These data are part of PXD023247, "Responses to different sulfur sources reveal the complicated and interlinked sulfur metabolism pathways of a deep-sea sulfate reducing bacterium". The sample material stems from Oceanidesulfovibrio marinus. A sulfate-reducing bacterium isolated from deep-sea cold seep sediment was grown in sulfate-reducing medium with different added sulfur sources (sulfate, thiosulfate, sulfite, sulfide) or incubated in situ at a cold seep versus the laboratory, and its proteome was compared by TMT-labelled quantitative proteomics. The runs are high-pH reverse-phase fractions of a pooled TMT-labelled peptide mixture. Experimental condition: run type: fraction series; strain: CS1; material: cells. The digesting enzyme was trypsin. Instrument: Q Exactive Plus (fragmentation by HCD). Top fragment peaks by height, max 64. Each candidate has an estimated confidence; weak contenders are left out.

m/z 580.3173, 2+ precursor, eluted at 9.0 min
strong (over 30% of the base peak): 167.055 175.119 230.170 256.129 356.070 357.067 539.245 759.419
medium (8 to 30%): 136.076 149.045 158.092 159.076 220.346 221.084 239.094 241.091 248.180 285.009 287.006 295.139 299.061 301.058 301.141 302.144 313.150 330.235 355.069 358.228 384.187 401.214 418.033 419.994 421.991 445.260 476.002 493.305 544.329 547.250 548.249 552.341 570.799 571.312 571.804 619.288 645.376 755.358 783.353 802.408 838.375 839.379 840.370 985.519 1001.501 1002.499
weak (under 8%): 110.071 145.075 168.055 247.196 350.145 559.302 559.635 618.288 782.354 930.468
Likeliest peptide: [+229.1629]-QSVTNPER (0.98)
Mods: a TMT 6/10/11-plex tag on the N-terminus; Elemental formula: C45[13C]4H83N14[15N]O17; Theoretical neutral mass: 1158.6196 Da; Precursor mass error: +0.4 ppm; Bond coverage: 6 of 7; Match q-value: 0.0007; Taxon: Oceanidesulfovibrio marinus; Neutral mass: 1158.620 Da; Order not shown by the fragments: P6-E7
Fragment matches:
y1-NH3: 158.092
y1: 175.119
tag ion: 230.170
int TNP-H2O: 295.139
int TNP: 313.150
a1: 330.235
b1: 358.228
y3-NH3: 384.187
y3: 401.214
b2: 445.260
b3: 544.329
prec-H2O²⁺: 571.312
prec-NH3²⁺: 571.804
b4: 645.376
b5: 759.419
y7: 802.408
b7: 985.519